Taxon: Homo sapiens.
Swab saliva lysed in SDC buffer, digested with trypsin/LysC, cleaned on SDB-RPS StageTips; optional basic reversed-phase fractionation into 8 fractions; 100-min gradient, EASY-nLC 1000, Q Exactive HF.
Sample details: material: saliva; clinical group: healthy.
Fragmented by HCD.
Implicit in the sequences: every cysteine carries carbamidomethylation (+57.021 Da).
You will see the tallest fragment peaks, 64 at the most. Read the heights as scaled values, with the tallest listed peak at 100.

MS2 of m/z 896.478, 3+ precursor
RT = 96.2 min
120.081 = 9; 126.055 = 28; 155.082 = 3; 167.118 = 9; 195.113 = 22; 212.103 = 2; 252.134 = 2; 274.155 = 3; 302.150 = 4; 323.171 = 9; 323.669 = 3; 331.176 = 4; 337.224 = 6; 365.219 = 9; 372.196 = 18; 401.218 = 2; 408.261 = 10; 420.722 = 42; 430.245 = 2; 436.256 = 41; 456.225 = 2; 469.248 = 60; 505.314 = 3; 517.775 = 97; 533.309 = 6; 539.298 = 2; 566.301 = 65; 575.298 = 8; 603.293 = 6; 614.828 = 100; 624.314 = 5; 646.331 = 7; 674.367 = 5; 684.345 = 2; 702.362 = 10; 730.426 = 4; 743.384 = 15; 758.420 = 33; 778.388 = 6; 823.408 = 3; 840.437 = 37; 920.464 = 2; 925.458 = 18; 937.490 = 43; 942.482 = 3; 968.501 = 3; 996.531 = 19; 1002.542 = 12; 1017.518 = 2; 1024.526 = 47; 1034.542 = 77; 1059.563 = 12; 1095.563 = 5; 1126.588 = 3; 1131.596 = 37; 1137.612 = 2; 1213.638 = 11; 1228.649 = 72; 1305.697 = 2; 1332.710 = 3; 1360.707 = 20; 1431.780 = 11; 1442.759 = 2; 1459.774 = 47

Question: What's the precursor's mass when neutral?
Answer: The neutral mass is 2686.412 Da, from (m/z − 1.00728) × 3.

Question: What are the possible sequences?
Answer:
- PGPLAPPQPFGPGFVPPPPPPPYGPGR	99%

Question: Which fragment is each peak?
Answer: 614.83 is y12 2+, 517.78 is y10 2+, 1034.54 is y10, 1228.65 is y12, 566.30 is y11 2+, 469.25 is y9 2+, 1459.77 is b15, 937.49 is y9, 420.72 is y8 2+, 436.26 is b5, 840.44 is y8, 1131.60 is y11, 758.42 is b8, 195.11 is int(PP), 1360.71 is b14, 372.20 is y7 2+, 743.38 is y7, 1059.56 is b11, 1002.54 is b10, 1213.64 is b13, 1431.78 is a15, 408.26 is a5, 167.12 is int(PP-CO), 323.17 is int(PPQ), 120.08 is imm(F), 365.22 is b4, 646.33 is y6, 603.29 is int(PFGPGF), 337.22 is a4, 533.31 is b6, 624.31 is int(PPQPFG), 730.43 is a8, 302.15 is int(PFG), 155.08 is b2, 823.41 is y8-NH3, 323.67 is y6 2+, 1332.71 is a14, 1126.59 is y22 2+, 505.31 is a6, 1017.52 is y10-NH3, 1442.76 is b15-NH3, 456.23 is int(PFGPG), 920.46 is y9-NH3, 252.13 is b3, 212.10 is int(GPG), 401.22 is int(PGFV)

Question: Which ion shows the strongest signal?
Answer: What appears at m/z 614.828 is y12 2+, namely the last 12 residues (PPPPPPPYGPGR), charge 2+.

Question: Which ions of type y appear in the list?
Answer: y6, y7, y8, y9, y10, y11, y12 and y22.